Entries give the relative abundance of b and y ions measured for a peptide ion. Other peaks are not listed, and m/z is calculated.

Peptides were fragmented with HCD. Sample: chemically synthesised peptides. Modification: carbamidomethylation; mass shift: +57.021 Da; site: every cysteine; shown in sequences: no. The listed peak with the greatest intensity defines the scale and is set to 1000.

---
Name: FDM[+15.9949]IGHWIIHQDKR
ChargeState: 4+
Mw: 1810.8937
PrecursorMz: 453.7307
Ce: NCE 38
mz: [152.111, 175.119, 263.103, 266.152, 303.214, 342.183, 398.725, 410.138, 411.560, 418.241, 430.567, 455.267, 468.262, 546.299, 548.307, 616.836, 645.347, 683.358, 701.889, 717.302, 796.442, 909.526, 1095.606]
h: [20, 440, 60, 20, 1000, 200, 80, 30, 60, 110, 30, 40, 20, 300, 110, 70, 100, 380, 40, 10, 280, 180, 160]
annotation: ["y2^2", "y1", "b2", "y6^3", "y2", "y5^2", "y6^2", "b3", "y9^3", "y3", "y10^3", "y7^2", "y11^3", "y4", "y8^2", "y9^2", "y10^2", "y5", "y11^2", "b6", "y6", "y7", "y8"]

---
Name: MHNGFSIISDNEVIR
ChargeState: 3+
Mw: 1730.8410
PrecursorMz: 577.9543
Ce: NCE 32
mz: [175.119, 269.107, 288.203, 337.639, 383.150, 387.271, 416.712, 440.171, 473.254, 516.314, 587.240, 630.357, 674.271, 745.384, 787.356, 832.416, 900.440, 945.500]
h: [120, 130, 70, 20, 40, 120, 10, 30, 20, 80, 100, 260, 260, 250, 330, 1000, 40, 250]
annotation: ["y1", "b2", "y2", "b6^2", "b3", "y3", "y7^2", "b4", "y8^2", "y4", "b5", "y5", "b6", "y6", "b7", "y7", "b8", "y8"]

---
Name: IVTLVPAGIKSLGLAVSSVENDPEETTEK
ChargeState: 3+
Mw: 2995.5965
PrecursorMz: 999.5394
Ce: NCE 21
mz: [147.113, 213.160, 276.155, 314.207, 377.203, 427.292, 478.251, 526.360, 596.254, 607.293, 623.413, 645.788, 681.940, 689.304, 694.450, 717.458, 732.820, 766.992, 782.355, 810.508, 817.873, 833.389, 854.024, 864.555, 902.926, 903.559, 948.416, 968.080, 1025.101, 1062.459, 1067.031, 1082.615, 1123.573, 1152.084, 1187.603, 1191.501, 1192.766, 1236.129, 1249.788, 1260.184, 1285.663, 1290.570, 1342.205, 1362.872, 1377.602, 1392.729, 1433.909, 1464.634, 1532.977, 1563.702]
h: [38, 89, 25, 165, 101, 443, 114, 797, 13, 38, 13, 25, 38, 25, 13, 177, 76, 177, 51, 114, 13, 342, 38, 38, 13, 25, 152, 76, 38, 279, 13, 63, 25, 25, 13, 532, 13, 1000, 13, 25, 63, 139, 25, 25, 114, 76, 38, 190, 38, 38]
annotation: ["y1", "b2", "y2", "b3", "y3", "b4", "y4", "b5", "y10^2", "y5", "b6", "y11^2", "b14^2", "y12^2", "b7", "b15^2", "y13^2", "b16^2", "y14^2", "b17^2", "y15^2", "y7", "b18^2", "b9", "y17^2", "b19^2", "y8", "b20^2", "b21^2", "y9", "y20^2", "b22^2", "y21^2", "y22^2", "y23^2", "y10", "b12", "y24^2", "b13", "b25^2", "y25^2", "y11", "y26^2", "b14", "y12", "y27^2", "b15", "y13", "b16", "y14"]

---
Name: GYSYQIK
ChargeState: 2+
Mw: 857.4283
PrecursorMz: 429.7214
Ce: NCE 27
mz: [147.113, 221.092, 260.197, 308.124, 388.255, 401.211, 551.319, 638.351]
h: [70, 170, 120, 30, 80, 20, 150, 1000]
annotation: ["y1", "b2", "y2", "b3", "y3", "y6^2", "y4", "y5"]

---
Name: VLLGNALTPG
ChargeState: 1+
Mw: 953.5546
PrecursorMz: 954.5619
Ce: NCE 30
mz: [173.092, 213.160, 274.140, 326.244, 383.265, 497.308, 568.345, 681.429, 782.477]
h: [230, 520, 220, 160, 60, 160, 1000, 200, 270]
annotation: ["y2", "b2", "y3", "b3", "b4", "b5", "b6", "b7", "b8"]

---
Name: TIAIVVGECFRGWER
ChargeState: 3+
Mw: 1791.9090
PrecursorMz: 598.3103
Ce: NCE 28
mz: [175.119, 215.139, 286.176, 399.260, 498.329, 505.735, 598.767, 648.301, 697.835, 754.377, 789.896]
h: [20, 180, 140, 40, 10, 10, 170, 210, 370, 220, 1000]
annotation: ["y1", "b2", "b3", "b4", "b5", "y7^2", "y9^2", "y10^2", "y11^2", "y12^2", "y13^2"]

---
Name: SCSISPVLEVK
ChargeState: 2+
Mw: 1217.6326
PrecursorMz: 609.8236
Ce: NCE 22
mz: [147.113, 246.181, 248.070, 335.102, 375.224, 448.186, 488.308, 535.218, 566.308, 684.429, 731.339, 771.461, 844.423, 884.545, 971.577, 973.466, 1072.534]
h: [60, 90, 800, 240, 70, 100, 40, 90, 100, 330, 20, 720, 20, 250, 1000, 30, 20]
annotation: ["y1", "y2", "b2", "b3", "y3", "b4", "y4", "b5", "y10^2", "y6", "b7", "y7", "b8", "y8", "y9", "b9", "b10"]

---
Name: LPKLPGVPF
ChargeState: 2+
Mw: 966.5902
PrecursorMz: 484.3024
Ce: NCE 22
mz: [166.086, 211.144, 263.139, 339.239, 401.763, 427.760, 452.323, 516.282, 705.466, 757.461, 854.513]
h: [20, 10, 1000, 20, 50, 110, 30, 20, 940, 20, 40]
annotation: ["y1", "b2", "y2", "b3", "b8^2", "y8^2", "b4", "y5", "b7", "y7", "y8"]

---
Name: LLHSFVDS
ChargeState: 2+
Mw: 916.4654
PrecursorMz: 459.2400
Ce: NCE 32
mz: [106.050, 221.077, 227.175, 299.671, 364.234, 406.719, 451.266, 598.335, 697.403, 804.389, 812.430]
h: [1000, 740, 20, 20, 630, 30, 330, 480, 240, 20, 160]
annotation: ["y1", "y2", "b2", "b5^2", "b3", "b7^2", "b4", "b5", "b6", "y7", "b7"]

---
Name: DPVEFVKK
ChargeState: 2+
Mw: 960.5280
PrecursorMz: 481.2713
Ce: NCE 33
mz: [147.113, 213.087, 275.208, 312.155, 374.276, 375.231, 423.758, 441.198, 521.345, 588.266, 650.387, 749.456]
h: [1000, 380, 490, 220, 90, 60, 790, 140, 270, 120, 780, 630]
annotation: ["y1", "b2", "y2", "b3", "y3", "y6^2", "y7^2", "b4", "y4", "b5", "y5", "y6"]